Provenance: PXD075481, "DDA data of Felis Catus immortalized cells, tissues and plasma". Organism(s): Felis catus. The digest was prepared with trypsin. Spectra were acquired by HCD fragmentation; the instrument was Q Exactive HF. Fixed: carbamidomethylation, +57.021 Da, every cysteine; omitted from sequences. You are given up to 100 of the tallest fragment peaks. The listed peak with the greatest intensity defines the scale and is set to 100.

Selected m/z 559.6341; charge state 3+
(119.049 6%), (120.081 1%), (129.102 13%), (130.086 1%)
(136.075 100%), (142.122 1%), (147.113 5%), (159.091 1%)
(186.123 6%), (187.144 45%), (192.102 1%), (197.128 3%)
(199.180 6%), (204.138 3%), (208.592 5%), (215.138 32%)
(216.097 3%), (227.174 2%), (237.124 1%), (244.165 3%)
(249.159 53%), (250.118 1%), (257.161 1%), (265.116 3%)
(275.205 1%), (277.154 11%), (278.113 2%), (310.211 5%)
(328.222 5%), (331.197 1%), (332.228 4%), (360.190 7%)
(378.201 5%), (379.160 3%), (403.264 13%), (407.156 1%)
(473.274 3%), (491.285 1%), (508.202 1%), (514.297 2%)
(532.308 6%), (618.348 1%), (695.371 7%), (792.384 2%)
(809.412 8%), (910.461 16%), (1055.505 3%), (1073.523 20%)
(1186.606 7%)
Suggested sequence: YITLIYTNYEAGKK (99%)
Theoretical neutral mass: 1675.8821 Da
Precursor error: -1.0 ppm
Organism: Felis catus
Residues the ladder does not order: Y1-I2
Peak annotations:
mz,ion
129.102,y1-H2O
130.086,y1-NH3
136.075,immonium Y
147.113,y1
186.123,internal GK
187.144,internal IT-CO
197.128,internal IT-H2O
199.180,internal LI-CO
215.138,internal IT
216.097,internal TN
227.174,internal LI
237.124,internal YT-CO
249.159,a2
250.118,internal NY-CO
257.161,internal AGK
265.116,internal YT
275.205,y2
277.154,b2
278.113,internal NY
310.211,internal ITL-H2O
328.222,internal ITL
332.228,y3
360.190,b3-H2O
378.201,b3
379.160,internal YTN
403.264,y4
407.156,internal NYE
473.274,b4-H2O
491.285,b4
508.202,internal TNYE
514.297,y5-H2O
532.308,y5
695.371,y6
792.384,y7-NH3
809.412,y7
910.461,y8
1055.505,y9-H2O
1073.523,y9
1186.606,y10